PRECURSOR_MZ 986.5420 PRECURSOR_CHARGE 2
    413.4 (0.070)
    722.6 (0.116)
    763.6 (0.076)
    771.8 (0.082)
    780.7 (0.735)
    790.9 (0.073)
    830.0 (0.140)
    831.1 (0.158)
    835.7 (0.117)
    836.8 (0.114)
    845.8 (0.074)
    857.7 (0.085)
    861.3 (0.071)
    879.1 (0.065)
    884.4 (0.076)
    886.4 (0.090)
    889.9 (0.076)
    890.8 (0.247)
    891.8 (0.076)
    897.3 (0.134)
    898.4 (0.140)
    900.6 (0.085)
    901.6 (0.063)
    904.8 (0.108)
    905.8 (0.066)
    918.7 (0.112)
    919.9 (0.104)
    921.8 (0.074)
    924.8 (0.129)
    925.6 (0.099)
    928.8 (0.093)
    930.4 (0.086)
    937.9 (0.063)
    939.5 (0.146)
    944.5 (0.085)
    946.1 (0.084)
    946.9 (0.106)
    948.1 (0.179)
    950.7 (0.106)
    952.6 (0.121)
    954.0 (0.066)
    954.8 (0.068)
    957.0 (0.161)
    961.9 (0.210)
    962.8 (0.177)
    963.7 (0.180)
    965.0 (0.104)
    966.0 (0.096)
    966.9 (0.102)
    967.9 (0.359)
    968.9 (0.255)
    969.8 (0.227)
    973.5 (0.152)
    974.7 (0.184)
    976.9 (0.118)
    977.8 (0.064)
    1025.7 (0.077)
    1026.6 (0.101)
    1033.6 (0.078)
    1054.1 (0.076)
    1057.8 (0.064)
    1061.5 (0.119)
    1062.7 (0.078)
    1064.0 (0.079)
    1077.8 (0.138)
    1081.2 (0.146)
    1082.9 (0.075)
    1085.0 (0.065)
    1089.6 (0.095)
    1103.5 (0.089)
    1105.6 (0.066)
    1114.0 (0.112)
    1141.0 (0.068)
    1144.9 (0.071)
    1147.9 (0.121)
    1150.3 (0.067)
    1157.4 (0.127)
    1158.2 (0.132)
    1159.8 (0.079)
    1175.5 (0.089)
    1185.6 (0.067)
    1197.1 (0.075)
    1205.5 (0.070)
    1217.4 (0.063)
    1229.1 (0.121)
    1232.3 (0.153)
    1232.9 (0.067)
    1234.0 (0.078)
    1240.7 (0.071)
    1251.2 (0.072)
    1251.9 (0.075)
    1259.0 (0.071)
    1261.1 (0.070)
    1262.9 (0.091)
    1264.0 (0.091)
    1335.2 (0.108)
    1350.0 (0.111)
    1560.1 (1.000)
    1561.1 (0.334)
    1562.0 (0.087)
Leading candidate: SLLVPLSDALQLELW[+31.9898]SR - more likely than not
Precursor neutral mass: 1971.069 Da
Peak assignments: y(13) at 1560.1; y(13)^2+ at 780.7; y(13) isotope at 1561.1; y(7) at 963.7; y(14)^2+ at 830.0; y(10) at 1262.9; y(10) isotope at 1264.0; b(4) at 413.4

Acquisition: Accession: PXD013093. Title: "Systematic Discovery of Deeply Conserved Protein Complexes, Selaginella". Sample organism: Selaginella moellendorffii. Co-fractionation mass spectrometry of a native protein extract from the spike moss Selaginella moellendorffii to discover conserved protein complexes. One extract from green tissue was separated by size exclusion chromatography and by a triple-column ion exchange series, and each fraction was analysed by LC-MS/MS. Sample details: run type: fraction series; material: green tissue; extract: native protein extract, size exclusion chromatography; fraction: SEC fraction 04. Peptides were produced with trypsin as the protease. Spectrometer: Orbitrap Fusion Lumos. Fragment tolerance: 0.5 m/z.